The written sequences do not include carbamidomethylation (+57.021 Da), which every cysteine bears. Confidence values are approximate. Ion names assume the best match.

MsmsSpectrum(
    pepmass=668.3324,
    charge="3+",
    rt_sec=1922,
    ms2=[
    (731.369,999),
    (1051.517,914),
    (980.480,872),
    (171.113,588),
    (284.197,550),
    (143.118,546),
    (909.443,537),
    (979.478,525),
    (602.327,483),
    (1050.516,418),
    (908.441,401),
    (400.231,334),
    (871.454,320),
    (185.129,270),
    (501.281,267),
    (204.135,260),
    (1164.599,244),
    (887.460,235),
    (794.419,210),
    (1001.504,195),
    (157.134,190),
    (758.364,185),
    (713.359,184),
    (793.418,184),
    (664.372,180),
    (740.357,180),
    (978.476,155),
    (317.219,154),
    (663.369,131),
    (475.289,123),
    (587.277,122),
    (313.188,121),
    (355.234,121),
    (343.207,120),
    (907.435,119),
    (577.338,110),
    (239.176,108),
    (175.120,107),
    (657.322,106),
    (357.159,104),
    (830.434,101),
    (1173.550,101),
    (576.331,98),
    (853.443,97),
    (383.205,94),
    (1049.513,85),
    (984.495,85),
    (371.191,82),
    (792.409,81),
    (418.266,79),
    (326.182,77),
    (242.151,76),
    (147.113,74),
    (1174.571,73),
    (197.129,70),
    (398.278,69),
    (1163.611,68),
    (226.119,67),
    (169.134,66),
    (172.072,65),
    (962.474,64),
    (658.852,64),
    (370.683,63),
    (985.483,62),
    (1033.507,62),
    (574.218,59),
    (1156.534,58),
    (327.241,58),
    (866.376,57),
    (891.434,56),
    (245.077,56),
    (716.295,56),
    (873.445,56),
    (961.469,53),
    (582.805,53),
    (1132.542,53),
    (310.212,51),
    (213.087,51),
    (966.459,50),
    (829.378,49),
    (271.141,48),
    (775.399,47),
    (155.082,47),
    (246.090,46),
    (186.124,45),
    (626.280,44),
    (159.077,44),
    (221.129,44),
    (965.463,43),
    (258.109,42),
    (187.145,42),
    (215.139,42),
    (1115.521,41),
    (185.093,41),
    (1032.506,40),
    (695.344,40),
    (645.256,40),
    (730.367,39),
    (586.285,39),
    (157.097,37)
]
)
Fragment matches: 731.369 y7 | 602.327 y6 | 400.231 y4 | 871.454 b8 | 501.281 y5 | 887.460 y9 | 1001.504 y10 | 758.364 b7 | 713.359 y7-H2O | 740.357 b7-H2O | 587.277 b11++ | 343.207 y3 | 175.120 y1 | 657.322 b6 | 830.434 y8 | 1173.550 b11 | 853.443 b8-H2O | 383.205 y4-NH3 | 984.495 b9-H2O | 326.182 y3-NH3 | 226.119 internal-GPA | 370.683 b7-H2O++ | 1156.534 b11-NH3 | 1132.542 y11 | 271.141 internal-NGV | 1115.521 y11-NH3 | 586.285 b5
Top candidate: KVDENATLMNGVETTGPAR
Certainty: confident, 99%
Formula: C82H139N25O31S
Monoisotopic mass: 2001.9790 Da
Precursor error: -1.8 ppm
Explained intensity: 31%
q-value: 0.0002
Neutral mass: 2001.975 Da
Order not fixed by the main ion series: K1-N5, P17-A18
Apparently also in the isolation window: GILAADESTGTIGK, charge 2, m/z 666.86; its peaks: 147.113 y1 | 171.113 b2 | 204.135 y2 | 284.197 b3 | 317.219 y3 | 355.234 b4 | 418.266 y4 | 475.289 y5 | 663.369 y7 | 792.409 y8 | 907.435 y9 | 978.476 y10 | 1049.513 y11

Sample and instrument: The protease here was trypsin. Fragmentation was done with HCD.